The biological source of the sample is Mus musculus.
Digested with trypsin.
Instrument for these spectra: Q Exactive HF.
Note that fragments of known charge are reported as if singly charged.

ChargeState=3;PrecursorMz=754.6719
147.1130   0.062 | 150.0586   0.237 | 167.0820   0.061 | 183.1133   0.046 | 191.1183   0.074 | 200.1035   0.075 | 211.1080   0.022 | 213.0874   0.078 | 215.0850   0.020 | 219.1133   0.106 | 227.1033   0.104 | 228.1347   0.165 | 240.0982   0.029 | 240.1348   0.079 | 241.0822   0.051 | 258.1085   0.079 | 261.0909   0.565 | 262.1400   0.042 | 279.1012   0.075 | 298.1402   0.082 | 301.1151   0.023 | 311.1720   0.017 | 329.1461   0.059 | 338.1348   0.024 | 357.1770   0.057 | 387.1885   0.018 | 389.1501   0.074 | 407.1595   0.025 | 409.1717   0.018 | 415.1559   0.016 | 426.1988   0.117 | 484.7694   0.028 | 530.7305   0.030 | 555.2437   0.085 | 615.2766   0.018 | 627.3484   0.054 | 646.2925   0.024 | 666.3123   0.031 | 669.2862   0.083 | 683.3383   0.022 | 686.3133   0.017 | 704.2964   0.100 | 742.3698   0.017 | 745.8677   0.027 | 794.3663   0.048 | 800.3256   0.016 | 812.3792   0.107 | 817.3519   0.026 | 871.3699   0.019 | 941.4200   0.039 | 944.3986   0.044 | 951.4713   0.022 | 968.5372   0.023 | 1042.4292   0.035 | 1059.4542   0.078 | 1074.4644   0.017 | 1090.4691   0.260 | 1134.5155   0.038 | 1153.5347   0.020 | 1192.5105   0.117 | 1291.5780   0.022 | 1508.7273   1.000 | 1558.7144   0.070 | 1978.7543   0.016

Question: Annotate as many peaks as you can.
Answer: 261.0909 [y2-H2O] | 1090.4691 [y9] | 150.0586 [y1] | 228.1347 [b2] | 426.1988 [int PEAQ] | 704.2964 [y6] | 555.2437 [int PEAQE] | 669.2862 [b7-NH3] | 298.1402 [int PEA] | 1059.4542 [b11] | 279.1012 [y2] | 389.1501 [y3-H2O] | 1558.7144 [b15] | 329.1461 [int EAQ] | 357.1770 [b3] | 944.3986 [y8-NH3] | 1042.4292 [b11-NH3] | 817.3519 [b8] | 407.1595 [y3] | 301.1151 [int NEG] | 211.1080 [b2-NH3] | 871.3699 [b9-NH3] | 615.2766 [b6] | 387.1885 [int EKE] | 686.3133 [b7] | 800.3256 [b8-NH3] | 415.1559 [int NEGN]

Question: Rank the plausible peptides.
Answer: {"LNEGNSAMANGIEKEPEAQEM": "99%"}

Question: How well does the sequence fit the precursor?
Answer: That is an error of -0.1 ppm, since the calculated m/z is 754.6719.